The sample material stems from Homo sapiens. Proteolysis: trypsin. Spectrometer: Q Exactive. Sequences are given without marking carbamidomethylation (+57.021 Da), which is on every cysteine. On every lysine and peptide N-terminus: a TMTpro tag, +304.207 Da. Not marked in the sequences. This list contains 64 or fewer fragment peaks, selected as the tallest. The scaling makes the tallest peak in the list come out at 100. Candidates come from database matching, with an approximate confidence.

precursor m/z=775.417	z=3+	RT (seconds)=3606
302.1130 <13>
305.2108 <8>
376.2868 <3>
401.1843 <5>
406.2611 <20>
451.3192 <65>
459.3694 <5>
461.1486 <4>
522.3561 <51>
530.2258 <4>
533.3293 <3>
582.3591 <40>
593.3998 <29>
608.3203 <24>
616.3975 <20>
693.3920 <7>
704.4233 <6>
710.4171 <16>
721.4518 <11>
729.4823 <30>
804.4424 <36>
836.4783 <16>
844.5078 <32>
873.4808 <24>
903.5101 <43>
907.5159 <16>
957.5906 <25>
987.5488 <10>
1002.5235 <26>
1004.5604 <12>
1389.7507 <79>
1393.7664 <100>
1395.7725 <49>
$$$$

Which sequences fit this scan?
{"TPLIDLCDGQADQAAK": "confident"}

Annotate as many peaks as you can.
406.2611 b1, 451.3192 y1, 522.3561 y2, 616.3975 b3, 704.4233 y4-NH3, 721.4518 y4, 729.4823 b4, 836.4783 y5, 844.5078 b5, 907.5159 y6, 957.5906 b6

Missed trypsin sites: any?
No site was missed.

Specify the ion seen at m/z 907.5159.
The ion at m/z 907.5159 is y6, corresponding to the last 6 residues (ADQAAK), charge 1+.

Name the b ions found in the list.
b1, b3, b4, b5 and b6.